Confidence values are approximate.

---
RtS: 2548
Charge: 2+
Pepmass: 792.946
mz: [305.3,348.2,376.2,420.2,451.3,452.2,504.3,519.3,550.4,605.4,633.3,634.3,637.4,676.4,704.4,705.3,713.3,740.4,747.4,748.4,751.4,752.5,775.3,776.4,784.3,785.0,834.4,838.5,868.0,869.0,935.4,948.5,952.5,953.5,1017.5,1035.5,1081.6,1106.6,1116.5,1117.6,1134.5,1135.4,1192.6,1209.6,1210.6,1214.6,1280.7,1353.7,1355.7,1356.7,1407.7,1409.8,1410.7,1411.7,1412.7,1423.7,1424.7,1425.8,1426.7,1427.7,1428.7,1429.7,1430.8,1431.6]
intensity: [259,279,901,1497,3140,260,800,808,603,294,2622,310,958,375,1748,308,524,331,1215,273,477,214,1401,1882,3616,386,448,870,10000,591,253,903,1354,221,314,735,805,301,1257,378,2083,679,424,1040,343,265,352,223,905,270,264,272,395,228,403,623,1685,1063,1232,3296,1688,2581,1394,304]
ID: [TMTpro]-AQENSNSVK[TMTpro]
Reliability: confident
Elemental formula: C54[13C]14H115N15[15N]4O23
Calculated monoisotopic mass: 1583.8764 Da
Intensity explained: 44%
Cleavages seen: 8 of 8
Source protein: Activating signal cointegrator 1 (TRIP4, Q15650)
Taxon: Homo sapiens
Order not fixed by the main ion series: none
Identified fragments:
- 451.3: y1
- 550.4: y2
- 637.4: y3
- 751.4: y4
- 838.5: y5
- 420.2: y5²⁺
- 952.5: y6
- 1081.6: y7
- 1209.6: y8
- 376.2: b1
- 504.3: b2
- 633.3: b3
- 747.4: b4
- 834.4: b5
- 948.5: b6
- 1035.5: b7
- 1134.5: b8
- 935.4: y6-NH3
- 1192.6: y8-NH3
- 1017.5: b7-H2O
- 1116.5: b8-H2O
- 348.2: a1
- 1106.6: a8
- 784.3: precursor-H2O²⁺
- 452.2: y1+i
- 634.3: b3+i
- 748.4: b4+i
- 752.5: y4+i
- 953.5: y6+i
- 1135.4: b8+i
- 1210.6: y8+i

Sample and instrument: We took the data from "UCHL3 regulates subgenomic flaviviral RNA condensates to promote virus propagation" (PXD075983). The sample originates from Homo sapiens. Sample conditions: strain: HEK293; material: streptavidin pulldown of cell lysate; extract: biotinylated proteins (BASU proximity labelling, streptavidin enrichment); mixed conditions: ZIKV sfRNA-BoxB or control RNA motif, Zika virus or mock infection. Peptides were generated by digestion with trypsin. Tandem mass spectra were obtained on Q Exactive HF by means of CID fragmentation. Fragment masses are of low resolution, good to about 0.5 m/z.